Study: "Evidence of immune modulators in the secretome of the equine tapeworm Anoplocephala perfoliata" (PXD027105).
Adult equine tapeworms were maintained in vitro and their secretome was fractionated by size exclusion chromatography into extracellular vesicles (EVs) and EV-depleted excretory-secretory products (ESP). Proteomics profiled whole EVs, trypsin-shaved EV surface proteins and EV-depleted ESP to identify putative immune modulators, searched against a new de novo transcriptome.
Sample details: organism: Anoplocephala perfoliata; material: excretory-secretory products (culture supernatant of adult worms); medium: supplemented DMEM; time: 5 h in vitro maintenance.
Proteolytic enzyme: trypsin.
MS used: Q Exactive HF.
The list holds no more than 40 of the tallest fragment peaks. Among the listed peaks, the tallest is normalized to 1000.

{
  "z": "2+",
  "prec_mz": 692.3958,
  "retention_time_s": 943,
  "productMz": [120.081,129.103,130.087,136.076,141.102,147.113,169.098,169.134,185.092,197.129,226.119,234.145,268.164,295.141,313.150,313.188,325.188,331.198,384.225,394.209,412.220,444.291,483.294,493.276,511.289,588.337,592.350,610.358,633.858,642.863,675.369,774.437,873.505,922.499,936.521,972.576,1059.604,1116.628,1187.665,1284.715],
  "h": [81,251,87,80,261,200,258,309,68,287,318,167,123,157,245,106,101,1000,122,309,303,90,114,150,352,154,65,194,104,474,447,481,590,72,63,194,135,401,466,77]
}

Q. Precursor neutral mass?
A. Subtract 1.00728 from the m/z and multiply the result by 2: 1382.777 Da.

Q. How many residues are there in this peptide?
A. The peptide is 15 residues long.

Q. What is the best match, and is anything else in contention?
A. VPAGSVVVSGSLPSK [confident, 99%]

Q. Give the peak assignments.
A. 129.103 is y1-H2O, 130.087 is y1-NH3, 141.102 is int(PA-CO), 147.113 is y1, 169.098 is int(PA), 169.134 is a2, 185.092 is int(PS), 197.129 is b2, 226.119 is int(PAG), 234.145 is y2, 268.164 is b3, 313.150 is int(PAGS), 313.188 is y3-H2O, 325.188 is b4, 331.198 is y3, 384.225 is a5, 394.209 is b5-H2O, 412.220 is b5, 483.294 is a6, 493.276 is b6-H2O, 511.289 is b6, 588.337 is y6, 592.350 is b7-H2O, 610.358 is b7, 633.858 is y14-H2O 2+, 642.863 is y14 2+, 675.369 is y7, 774.437 is y8, 873.505 is y9, 922.499 is b11-H2O, 972.576 is y10, 1059.604 is y11, 1116.628 is y12, 1187.665 is y13, 1284.715 is y14

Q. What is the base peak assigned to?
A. Ion: y3. m/z: 331.198. Corresponds to the last 3 residues (PSK), charge 1+.